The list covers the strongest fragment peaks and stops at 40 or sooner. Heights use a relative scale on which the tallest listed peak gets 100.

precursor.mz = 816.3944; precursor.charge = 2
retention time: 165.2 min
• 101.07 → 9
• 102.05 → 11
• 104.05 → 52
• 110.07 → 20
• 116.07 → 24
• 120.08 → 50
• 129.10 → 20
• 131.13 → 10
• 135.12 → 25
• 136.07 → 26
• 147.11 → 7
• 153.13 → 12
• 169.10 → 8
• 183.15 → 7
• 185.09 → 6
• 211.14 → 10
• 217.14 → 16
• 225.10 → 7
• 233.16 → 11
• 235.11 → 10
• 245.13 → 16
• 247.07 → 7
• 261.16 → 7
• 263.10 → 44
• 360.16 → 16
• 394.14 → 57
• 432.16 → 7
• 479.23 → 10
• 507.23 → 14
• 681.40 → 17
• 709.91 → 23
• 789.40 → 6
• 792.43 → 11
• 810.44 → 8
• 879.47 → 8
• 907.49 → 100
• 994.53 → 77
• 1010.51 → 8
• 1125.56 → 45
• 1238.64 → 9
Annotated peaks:
116.07  y1
681.40  y7
810.44  y8
907.49  y9
994.53  y10
1125.56  y11
1238.64  y12
263.10  b2
394.14  b3
507.23  b4
211.14  y2-H2O
792.43  y8-H2O
235.11  a2
479.23  a4
169.10  internal AP
185.09  internal SP
217.14  internal ML-CO
245.13  internal ML
247.07  internal DM
360.16  internal DML
102.05  Imm-E
104.05  Imm-M
120.08  Imm-F
Sequences that fit:
#1 FDMLMSPEGARAPLP (0.99)
Mods: none | Precursor mass error: -6.4 ppm | Intensity explained: 74% | Bond coverage: 8 of 14 | Species: Homo sapiens | Observed mass: 1630.774 Da

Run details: The sample was obtained from Homo sapiens. Q-Exactive Plus LC-MS/MS proteomics of cell lysate; S1-S4 are fractions or sample sets, with 'Neg' and 'Pos' probably denoting set labels. The fragments were produced by HCD.